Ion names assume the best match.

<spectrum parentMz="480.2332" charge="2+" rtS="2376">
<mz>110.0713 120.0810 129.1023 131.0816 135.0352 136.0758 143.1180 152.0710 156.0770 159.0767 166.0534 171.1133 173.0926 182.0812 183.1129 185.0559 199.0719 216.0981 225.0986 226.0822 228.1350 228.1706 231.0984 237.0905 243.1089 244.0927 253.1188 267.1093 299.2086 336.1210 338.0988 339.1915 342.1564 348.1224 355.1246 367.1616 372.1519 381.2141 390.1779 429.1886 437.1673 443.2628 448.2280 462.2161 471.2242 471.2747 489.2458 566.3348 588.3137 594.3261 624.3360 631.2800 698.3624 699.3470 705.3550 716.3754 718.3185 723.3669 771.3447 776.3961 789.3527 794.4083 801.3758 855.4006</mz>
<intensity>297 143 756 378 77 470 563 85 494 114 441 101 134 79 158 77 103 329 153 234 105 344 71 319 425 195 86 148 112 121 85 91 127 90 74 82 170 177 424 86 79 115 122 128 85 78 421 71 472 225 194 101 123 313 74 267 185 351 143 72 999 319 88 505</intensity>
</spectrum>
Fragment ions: 156.08: y1 +H; 243.11: y2 +S; 390.18: y3 +F; 489.25: y4 +V; 588.31: y5 +V; 716.38: y6 +Q; 244.09: b2 +NE; 372.15: b3 +Q; 471.22: b4 +V; 225.10: y2-H2O; 698.36: y6-H2O; 226.08: b2-H2O; 355.12: b3-NH3; 699.35: b6-H2O; 216.10: a2; 110.07: imm. H; 120.08: imm. F
Top hit: NEQVVFSH - 99%
Molecular formula: C42H62N12O14; Monoisotopic mass: 958.4508 Da; Error: +1.0 ppm; Share of listed intensity explained: 33%; Precursor neutral mass: 958.452 Da

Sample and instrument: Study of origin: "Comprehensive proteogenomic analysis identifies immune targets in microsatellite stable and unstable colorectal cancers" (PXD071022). Species sampled: Homo sapiens. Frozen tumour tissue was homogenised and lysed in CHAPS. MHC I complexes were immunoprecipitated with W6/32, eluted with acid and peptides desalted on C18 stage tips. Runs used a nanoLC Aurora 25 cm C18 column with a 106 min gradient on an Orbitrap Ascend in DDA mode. The sample: material: primary tumor tissue (large intestine); clinical group: colorectal adenocarcinoma; extract: HLA class I peptides (W6/32 immunoprecipitation). The experiment did not involve protease digestion of the sample. Data acquired on Orbitrap Ascend.